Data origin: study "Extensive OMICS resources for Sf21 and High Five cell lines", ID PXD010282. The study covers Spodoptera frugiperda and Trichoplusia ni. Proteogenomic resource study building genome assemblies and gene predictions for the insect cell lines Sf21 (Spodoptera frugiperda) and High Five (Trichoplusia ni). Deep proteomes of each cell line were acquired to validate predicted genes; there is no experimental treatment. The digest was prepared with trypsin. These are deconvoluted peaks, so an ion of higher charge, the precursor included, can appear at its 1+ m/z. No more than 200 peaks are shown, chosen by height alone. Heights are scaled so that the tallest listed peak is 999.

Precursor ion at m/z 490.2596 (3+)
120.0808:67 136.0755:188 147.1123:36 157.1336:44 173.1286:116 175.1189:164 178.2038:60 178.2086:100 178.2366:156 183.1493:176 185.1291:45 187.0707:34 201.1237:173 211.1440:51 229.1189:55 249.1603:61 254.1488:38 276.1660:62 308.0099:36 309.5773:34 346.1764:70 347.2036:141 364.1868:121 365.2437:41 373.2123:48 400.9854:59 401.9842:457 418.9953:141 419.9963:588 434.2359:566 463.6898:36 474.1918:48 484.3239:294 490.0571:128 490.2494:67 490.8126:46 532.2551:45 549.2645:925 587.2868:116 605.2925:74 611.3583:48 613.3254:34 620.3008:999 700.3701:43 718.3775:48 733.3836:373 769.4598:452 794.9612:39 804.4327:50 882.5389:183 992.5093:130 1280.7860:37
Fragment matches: 136.0755 (imm(Y)) | 157.1336 (internal AL-CO) | 173.1286 (a2) | 175.1189 (y1) | 185.1291 (internal AL) | 187.0707 (internal AD) | 201.1237 (b2) | 276.1660 (y2) | 346.1764 (b3-H2O) | 347.2036 (y3) | 364.1868 (b3) | 434.2359 (y4) | 549.2645 (y5) | 620.3008 (y6) | 718.3775 (b7-H2O) | 733.3836 (y7) | 992.5093 (y10)
Top candidate: LSYLSTALADSATR (confident, 99%)
Mods: none; Chemical formula: C63H105N17O23; Monoisotopic mass: 1467.7569 Da; Precursor error: +0.0 ppm; Intensity explained: 52%; Bond coverage: 10 of 13; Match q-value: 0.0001; Protein: Proteasome-associated protein ECM29 homolog (LOC113495072, A0A7E5VME0); Location: 1355-1368; Species: Trichoplusia ni; Observed mass: 1467.757 Da; Order taken from the database: L1-S2, S5-A7